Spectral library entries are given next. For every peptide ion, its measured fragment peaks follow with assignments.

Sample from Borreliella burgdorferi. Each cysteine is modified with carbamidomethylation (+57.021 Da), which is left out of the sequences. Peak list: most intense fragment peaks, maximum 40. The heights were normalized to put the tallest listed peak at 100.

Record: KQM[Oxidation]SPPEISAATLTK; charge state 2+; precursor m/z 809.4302
129.102 31 y1-H2O
147.113 14 y1
178.212 7
239.150 11 b2-H2O
240.134 12 b2-NH3
248.161 32 y2
257.161 9 b2
324.156 7 int. PPE
340.198 9 b3-CH4SO
361.245 11 y3
404.197 7 b3
427.230 8 b4-CH4SO
437.240 8 int. PPEI
462.293 14 y4
473.218 6 b4-H2O
491.230 12 b4
533.330 8 y5
534.264 9 b10-H2O 2+
564.320 18 y11 2+
604.368 8 y6
666.347 9
691.400 16 y7
736.377 8 b14 2+
749.385 6
777.431 28 prec-CH4SO 2+
800.425 11 prec-H2O 2+
804.485 11 y8
814.378 9 b7
880.479 7
927.463 12 b8
1030.579 24 y10
1109.619 11 y11-H2O
1127.632 100 y11
1156.567 6 b11
1214.662 28 y12
1239.605 8 b12-H2O
1257.614 10 b12
1297.699 22 y13-CH4SO
1361.698 14 y13
1370.698 7 b13
Estimated confidence: 0.99

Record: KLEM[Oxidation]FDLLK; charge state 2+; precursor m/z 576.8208
84.081 57 imm(K-NH3)
86.097 37 imm(L/I)
101.108 8 a1
120.081 7 imm(F)
129.102 100 y1-H2O
130.086 36 y1-NH3
136.076 8
147.113 61 y1
178.209 7
197.165 13
242.187 12 b2
260.197 26 y2
371.229 7 b3
373.282 21 y3
410.139 7 int. M[Oxidation]FD
488.309 6 y4
521.172 10
536.309 11
544.823 37 prec-CH4SO 2+
568.309 16 prec-NH3 2+
588.267 7
635.378 10 y5
652.266 15
665.335 7 b5
701.351 8
716.363 15 b6-CH4SO
718.414 12 y6-CH4SO
763.335 9 b6-NH3
765.349 8
780.361 45 b6
782.412 11 y6
829.447 28 b7-CH4SO
847.457 41 y7-CH4SO
865.449 11 a7
893.445 45 b7
911.455 36 y7
942.531 14 b8-CH4SO
960.541 39 y8-CH4SO
1006.529 18 b8
1024.539 31 y8
Estimated confidence: 0.99